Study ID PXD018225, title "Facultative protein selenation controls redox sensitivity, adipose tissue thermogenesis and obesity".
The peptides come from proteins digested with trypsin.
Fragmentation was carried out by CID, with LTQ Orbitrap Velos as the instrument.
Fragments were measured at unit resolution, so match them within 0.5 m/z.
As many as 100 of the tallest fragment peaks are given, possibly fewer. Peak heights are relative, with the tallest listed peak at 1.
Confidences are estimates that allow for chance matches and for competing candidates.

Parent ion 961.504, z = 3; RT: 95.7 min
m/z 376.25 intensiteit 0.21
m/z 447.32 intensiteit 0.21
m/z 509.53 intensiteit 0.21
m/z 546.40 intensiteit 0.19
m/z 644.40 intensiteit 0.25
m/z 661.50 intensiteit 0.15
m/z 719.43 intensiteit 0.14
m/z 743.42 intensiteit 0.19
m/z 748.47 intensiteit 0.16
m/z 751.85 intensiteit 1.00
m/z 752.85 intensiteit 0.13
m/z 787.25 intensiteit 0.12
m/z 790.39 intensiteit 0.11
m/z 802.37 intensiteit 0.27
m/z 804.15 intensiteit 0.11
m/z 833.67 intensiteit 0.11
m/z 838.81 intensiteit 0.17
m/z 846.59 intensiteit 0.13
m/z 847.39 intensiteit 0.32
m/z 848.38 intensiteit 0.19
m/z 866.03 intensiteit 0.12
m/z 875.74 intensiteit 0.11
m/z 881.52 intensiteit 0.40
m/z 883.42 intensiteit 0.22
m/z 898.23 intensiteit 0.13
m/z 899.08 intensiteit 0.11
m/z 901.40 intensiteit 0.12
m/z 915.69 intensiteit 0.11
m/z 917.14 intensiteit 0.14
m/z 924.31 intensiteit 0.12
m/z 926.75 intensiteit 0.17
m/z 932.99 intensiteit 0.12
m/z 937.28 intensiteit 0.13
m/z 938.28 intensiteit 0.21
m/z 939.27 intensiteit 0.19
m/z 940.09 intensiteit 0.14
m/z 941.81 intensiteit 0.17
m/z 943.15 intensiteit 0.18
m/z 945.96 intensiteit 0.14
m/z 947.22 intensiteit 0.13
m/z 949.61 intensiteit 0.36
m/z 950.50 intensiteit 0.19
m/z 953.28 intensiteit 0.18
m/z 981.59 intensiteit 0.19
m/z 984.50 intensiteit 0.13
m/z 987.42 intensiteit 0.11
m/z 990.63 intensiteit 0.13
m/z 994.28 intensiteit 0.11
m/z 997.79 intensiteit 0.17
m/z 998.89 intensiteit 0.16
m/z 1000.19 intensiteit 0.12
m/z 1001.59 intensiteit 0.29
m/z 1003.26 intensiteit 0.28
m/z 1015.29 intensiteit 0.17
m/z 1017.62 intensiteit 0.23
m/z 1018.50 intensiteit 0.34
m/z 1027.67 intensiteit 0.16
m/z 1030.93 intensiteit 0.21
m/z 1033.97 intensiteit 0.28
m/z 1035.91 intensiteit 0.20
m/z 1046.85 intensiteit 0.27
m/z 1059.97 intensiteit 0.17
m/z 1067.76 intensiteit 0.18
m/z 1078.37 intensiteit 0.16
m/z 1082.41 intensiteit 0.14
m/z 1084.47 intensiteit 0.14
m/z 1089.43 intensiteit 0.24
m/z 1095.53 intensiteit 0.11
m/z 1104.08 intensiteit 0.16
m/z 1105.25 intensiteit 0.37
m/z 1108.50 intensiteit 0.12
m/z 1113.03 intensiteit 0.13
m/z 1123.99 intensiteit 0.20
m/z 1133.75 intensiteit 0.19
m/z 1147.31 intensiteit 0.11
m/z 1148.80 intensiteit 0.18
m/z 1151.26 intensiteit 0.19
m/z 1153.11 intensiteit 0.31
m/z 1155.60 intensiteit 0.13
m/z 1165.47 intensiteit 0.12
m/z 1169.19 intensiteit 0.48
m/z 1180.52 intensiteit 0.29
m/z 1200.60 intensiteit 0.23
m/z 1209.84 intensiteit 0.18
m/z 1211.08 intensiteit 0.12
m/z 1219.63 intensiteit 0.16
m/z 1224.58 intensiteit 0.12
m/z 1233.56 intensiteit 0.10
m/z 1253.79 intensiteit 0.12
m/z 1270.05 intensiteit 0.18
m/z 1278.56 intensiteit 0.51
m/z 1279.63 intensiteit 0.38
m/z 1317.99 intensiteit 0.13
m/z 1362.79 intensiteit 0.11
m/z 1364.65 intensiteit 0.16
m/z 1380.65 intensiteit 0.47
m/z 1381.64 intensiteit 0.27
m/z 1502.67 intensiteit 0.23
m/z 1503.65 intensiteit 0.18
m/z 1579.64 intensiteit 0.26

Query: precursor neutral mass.
Taking the proton mass 1.00728 off the m/z and then multiplying by 3 gives 2881.490 Da.

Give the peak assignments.
376.25 -> y1 +K(+229.16) | 447.32 -> y2 +A | 546.40 -> y3 +V | 661.50 -> y4 +D | 881.52 -> y6 +GY | 1018.50 -> y7 +H | 1219.63 -> y9 +NS | 1502.67 -> y11 +PW | 751.85 -> y11++ | 802.37 -> y12++ +T | 1270.05 -> y21++ | 847.39 -> b6 | 1180.52 -> b9 +LGY | 1380.65 -> b11 +VT | 932.99 -> b15++ | 1001.59 -> b16++ +H | 1169.19 -> b19++ +GYD | 848.38 -> b6 13C | 1381.64 -> b11 13C | 1503.65 -> y11 13C

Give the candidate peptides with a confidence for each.
(+229.16)-NFAGEVLGYVTPWNSHGYDVAK(+229.16) (99%)

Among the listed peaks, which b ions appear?
b6, b9, b11, b15, b16 and b19.

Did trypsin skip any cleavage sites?
Zero.

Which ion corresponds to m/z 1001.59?
The ion b16++ gives the peak at m/z 1001.59; it corresponds to the first 16 residues (NFAGEVLGYVTPWNSH), charge 2+.

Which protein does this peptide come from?
Chitinase domain-containing protein 1 (Chid1, Q922Q9), residues 76 to 97.